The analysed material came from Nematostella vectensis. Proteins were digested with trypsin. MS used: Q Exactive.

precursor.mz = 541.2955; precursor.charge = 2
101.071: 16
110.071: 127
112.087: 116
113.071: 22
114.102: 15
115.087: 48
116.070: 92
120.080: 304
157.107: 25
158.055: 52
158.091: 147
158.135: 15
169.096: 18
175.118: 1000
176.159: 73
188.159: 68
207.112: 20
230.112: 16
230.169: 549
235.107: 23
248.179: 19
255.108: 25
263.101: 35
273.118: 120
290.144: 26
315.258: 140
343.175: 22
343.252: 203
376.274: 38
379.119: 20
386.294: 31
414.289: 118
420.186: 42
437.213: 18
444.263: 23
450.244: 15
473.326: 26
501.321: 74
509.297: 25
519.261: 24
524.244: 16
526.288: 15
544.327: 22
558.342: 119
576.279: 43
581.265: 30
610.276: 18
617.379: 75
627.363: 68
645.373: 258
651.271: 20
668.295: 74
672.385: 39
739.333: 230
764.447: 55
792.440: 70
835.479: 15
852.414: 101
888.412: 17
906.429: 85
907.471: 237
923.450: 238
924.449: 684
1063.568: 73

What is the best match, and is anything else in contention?
[TMT6plex]-LASGSFDR
How sure: 99%

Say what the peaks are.
y1 175.118; y2 290.144; y3 437.213; y4 524.244; y5 581.265; y6 668.295; y7 739.333; b1 343.252; b2 414.289; b3 501.321; b4 558.342; b5 645.373; b6 792.440; b7 907.471; y1-H2O 157.107; y1-NH3 158.091; y2-NH3 273.118; y3-NH3 420.186; y6-NH3 651.271; b5-H2O 627.363; a1 315.258; a2 386.294; a3 473.326; a5 617.379; a6 764.447; internal-SF-CO 207.112; internal-SF 235.107; internal-FD 263.101; imm(R-NH3) 112.087; imm(F) 120.080; whole tag 230.169

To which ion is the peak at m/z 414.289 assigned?
The m/z 414.289 peak is b2, meaning the first 2 residues (LA), charge 1+.

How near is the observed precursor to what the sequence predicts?
Referenced to the computed m/z of 541.2956, the error is -0.2 ppm.

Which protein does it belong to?
THO complex subunit 3 (NEMVEDRAFT_v1g172456, A7SNF3), residues 44 to 51.